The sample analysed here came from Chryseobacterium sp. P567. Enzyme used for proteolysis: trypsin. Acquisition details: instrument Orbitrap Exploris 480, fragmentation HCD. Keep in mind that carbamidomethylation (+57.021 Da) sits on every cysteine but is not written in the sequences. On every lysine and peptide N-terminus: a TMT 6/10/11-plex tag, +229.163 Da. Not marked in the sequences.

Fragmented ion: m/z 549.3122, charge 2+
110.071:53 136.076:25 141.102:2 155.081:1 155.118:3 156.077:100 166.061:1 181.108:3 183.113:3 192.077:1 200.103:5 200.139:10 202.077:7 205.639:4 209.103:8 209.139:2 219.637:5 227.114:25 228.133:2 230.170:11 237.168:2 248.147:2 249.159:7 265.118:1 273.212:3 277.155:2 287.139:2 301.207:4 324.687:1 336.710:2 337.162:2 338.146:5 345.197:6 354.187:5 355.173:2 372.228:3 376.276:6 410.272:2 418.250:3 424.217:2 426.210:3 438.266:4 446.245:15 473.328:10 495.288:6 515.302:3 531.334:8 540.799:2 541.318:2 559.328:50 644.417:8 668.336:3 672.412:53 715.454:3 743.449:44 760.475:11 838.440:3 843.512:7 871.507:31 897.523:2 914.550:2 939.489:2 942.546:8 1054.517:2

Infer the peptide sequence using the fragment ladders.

Since the precursor at m/z 549.3122 has charge 2+, its neutral mass is 1096.610 Da.

The y ladder begins at 19.018 (water plus a proton) and is read from the C-terminus:
y1 156.077: +137.059 = H
y2 227.114: +71.037 = A
y3 355.173: +128.059 = Q
y4 426.210: +71.037 = A
From the last y ion to the intact peptide (MH+): 671.41 = residues not identified by this step

We read the b series from the N-terminus, starting from a proton (1.007):
b1 345.197: +344.190 = D with the terminal +229.16
b2 446.245: +101.048 = T
b3 559.328: +113.083 = L/I
b4 672.412: +113.084 = L/I
b5 743.449: +71.037 = A
b6 871.507: +128.058 = Q
b7 942.546: +71.039 = A
Subtracting water and the last b ion from MH+: 137.06 = H

The assignment is DTLIAQAH, and calculation gives its mass as 1096.608 Da. The steps do not tell L from I, so the letters chosen there are not shown by the ladders.

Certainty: 99%
Marked peaks:
ion	m/z
y1	156.077
y2	227.114
y3	355.173
y4	426.210
b1	345.197
b2	446.245
b3	559.328
b4	672.412
b5	743.449
b6	871.507
b7	942.546
y2-H2O	209.103
y3-H2O	337.162
y3-NH3	338.146
b3-H2O	541.318
a2	418.250
a3	531.334
a4	644.417
a5	715.454
a6	843.512
a7	914.550
p-NH3++	540.799
internal-AQ	200.103
H immonium	110.071
tag ion	230.170